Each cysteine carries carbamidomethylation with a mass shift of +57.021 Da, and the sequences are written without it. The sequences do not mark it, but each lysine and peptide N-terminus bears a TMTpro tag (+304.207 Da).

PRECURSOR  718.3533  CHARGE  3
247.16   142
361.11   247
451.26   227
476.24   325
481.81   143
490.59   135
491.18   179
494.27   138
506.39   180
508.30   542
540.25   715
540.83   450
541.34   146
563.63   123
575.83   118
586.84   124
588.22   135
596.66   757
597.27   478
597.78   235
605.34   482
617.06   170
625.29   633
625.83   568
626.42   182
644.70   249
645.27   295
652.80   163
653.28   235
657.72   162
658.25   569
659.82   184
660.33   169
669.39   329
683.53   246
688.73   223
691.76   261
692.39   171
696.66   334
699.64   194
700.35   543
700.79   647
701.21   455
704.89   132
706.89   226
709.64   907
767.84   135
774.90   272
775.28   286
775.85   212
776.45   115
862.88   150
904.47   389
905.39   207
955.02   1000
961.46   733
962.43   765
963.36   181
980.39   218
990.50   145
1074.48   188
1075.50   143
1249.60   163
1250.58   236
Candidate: GADSESEVLGWIEDWR
How sure: 0.90
Monoisotopic mass: 2152.0398 Da
Precursor mass error: -0.8 ppm
Explained intensity: 37%
Backbone bonds with an ion: 7 of 15
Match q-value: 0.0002
From protein: N-acetyltransferase domain-containing protein (KY5_1424c, A0A291Q4B1)
Protein positions: 55-70
Neutral mass: 2152.038 Da
Order taken from the database: G1-E7, W11-I12, W15-R16
Explained peaks:
361.11 y2 +WR
476.24 y3 +D
605.34 y4 +E
904.47 y6 +WI
961.46 y7 +G
1074.48 y8 +L
980.39 b7
540.25 b8^2 +V
596.66 b9^2 +L
1249.60 b10 +G
625.29 b10^2
775.28 b12^2 +WI
962.43 b7-H2O
709.64 b11-H2O^2
905.39 y6 isotope
963.36 b7-H2O isotope
1075.50 y8 isotope

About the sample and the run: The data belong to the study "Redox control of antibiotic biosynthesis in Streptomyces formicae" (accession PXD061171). Biological source: Streptomyces formicae. Experimental condition: material: whole-cell biomass; medium: SFM agar; time: 5 days growth. Enzyme: trypsin. Instrument and fragmentation method: Orbitrap Eclipse, CID. MS2 resolution: low (0.5 m/z tolerance).